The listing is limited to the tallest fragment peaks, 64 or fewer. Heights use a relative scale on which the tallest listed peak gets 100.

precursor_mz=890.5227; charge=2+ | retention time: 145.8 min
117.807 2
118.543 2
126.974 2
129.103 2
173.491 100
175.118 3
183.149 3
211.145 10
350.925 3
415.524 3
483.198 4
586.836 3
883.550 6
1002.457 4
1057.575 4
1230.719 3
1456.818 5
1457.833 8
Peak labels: y1 (175.118) | a2 (183.149) | b2 (211.145) | y9 (883.550) | y12 (1230.719) | y14 (1456.818) | y14 iso1 (1457.833)
Suggested sequence: LPIPEYALSLGLAVAPR (prob. 90%)
Elemental formula: C84H138N20O22
Calculated monoisotopic mass: 1779.0295 Da
Precursor mass error: +0.8 ppm
Matched intensity: 23%
Protein match: Probable ATP-dependent RNA helicase DDX10 (DDX10, Q13206)
Position in protein: 493-509
Measured neutral mass: 1779.031 Da

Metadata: Source organism: Homo sapiens. Sample details: material: immortalized podocytes, streptavidin pulldown; treatment: BioID bait Cdc42; genotype: wild type. The protease used was trypsin. The mass spectrometer used for acquisition was Orbitrap Fusion.